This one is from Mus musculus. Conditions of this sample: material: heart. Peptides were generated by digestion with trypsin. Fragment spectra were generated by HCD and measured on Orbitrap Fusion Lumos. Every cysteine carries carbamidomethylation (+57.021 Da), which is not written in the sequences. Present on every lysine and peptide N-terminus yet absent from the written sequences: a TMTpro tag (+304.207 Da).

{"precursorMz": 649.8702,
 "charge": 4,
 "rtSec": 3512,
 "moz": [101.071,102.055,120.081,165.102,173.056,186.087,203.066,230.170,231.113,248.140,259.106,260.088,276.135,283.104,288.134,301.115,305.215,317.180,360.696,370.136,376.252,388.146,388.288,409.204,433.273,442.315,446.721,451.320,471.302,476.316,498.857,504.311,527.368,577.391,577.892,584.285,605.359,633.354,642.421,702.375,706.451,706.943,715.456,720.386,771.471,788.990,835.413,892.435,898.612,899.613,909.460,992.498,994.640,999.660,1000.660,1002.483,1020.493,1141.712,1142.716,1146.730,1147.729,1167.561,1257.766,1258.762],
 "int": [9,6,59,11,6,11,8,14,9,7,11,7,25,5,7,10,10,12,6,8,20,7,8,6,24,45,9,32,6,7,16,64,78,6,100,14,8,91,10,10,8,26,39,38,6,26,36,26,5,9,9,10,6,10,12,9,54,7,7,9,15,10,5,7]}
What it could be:
- AGAESDGQFQFTGIKK | 99%
Chemical formula: C98[13C]21H189N23[15N]6O34
Monoisotopic mass: 2595.4478 Da
Precursor error: +1.5 ppm
Bonds covered: 14 of 15
Source protein: ATP synthase F(0) complex subunit k, mitochondrial (Atp5mk, Q78IK2)
Position in protein: 2-17
Organism: Mus musculus
Stretches of unproven order: Q10-F11
Fragment assignments: 577.892 [y5^2], 633.354 [b4], 527.368 [y4^2], 504.311 [b3], 120.081 [imm F], 1020.493 [b8], 442.315 [y2^2], 715.456 [y7^2], 720.386 [b5], 835.413 [b6], 451.320 [y1], 788.990 [y8^2], 706.943 [y7-NH3^2], 892.435 [b7], 276.135 [int(QF)], 433.273 [b2], 376.252 [b1], 498.857 [y3^2], 186.087 [int(GQ)], 642.421 [y6-H2O^2], 305.215 [cleaved tag], 992.498 [a8], 1167.561 [b9], 301.115 [int(DGQ)], 702.375 [b5-H2O], 101.071 [imm Q], 1002.483 [b8-H2O], 706.451 [y7-H2O^2], 605.359 [a4], 203.066 [int(SD)], 388.146 [int(SDGQ)], 476.316 [a3], 260.088 [int(SDG)], 248.140 [int(QF-CO)], 102.055 [imm E], 173.056 [int(DG)]